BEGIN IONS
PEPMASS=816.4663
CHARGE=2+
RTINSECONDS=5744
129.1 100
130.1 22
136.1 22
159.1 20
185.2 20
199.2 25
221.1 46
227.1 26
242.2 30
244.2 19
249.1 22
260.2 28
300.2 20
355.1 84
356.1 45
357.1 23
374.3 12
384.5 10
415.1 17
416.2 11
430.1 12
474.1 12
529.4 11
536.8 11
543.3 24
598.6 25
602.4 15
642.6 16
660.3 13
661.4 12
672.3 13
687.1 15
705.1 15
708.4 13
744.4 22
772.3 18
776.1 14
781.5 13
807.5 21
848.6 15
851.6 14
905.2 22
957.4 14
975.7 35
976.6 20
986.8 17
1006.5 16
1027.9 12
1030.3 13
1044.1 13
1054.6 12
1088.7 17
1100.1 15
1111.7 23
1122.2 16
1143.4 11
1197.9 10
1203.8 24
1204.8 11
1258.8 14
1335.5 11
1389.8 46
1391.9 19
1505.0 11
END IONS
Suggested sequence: KLWDISEVMVGILK via the M+1 peak
Assignment confidence: probable
Lower-ranked matches: KINTQGFWKTPALK (outside chance)
Mods: none | Elemental formula: C76H127N17O20S | Calculated monoisotopic mass: 1629.9164 Da | Matched intensity: 38% | Precursor neutral mass: 1630.918 Da (M+1 peak) | Residues whose order the peaks leave open: K1-L2, S6-V8, L13-K14
Interpreted peaks, assuming the first: 129.1 = y1-H2O, 355.1 = y3-H2O, 1389.8 = y12, 975.7 = y9, 242.2 = b2, 260.2 = y2, 1203.8 = y11, 543.3 = b4, 976.6 = y9 isotope, 159.1 = immonium W, 1088.7 = y10, 602.4 = y11²⁺, 1258.8 = b11, 660.3 = y6, 430.1 = y4, 1204.8 = y11 isotope, 529.4 = y5

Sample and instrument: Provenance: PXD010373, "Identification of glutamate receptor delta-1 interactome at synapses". organism=Mus musculus. Sample conditions: strain: Swiss; material: brain synaptic membrane fraction; time: postnatal day 15; extract: immunoprecipitation, on-bead tryptic digest. Protease used: trypsin. Mass spectrometer Orbitrap Fusion Lumos, fragmentation HCD. Fragment m/z values are accurate only to about 0.5.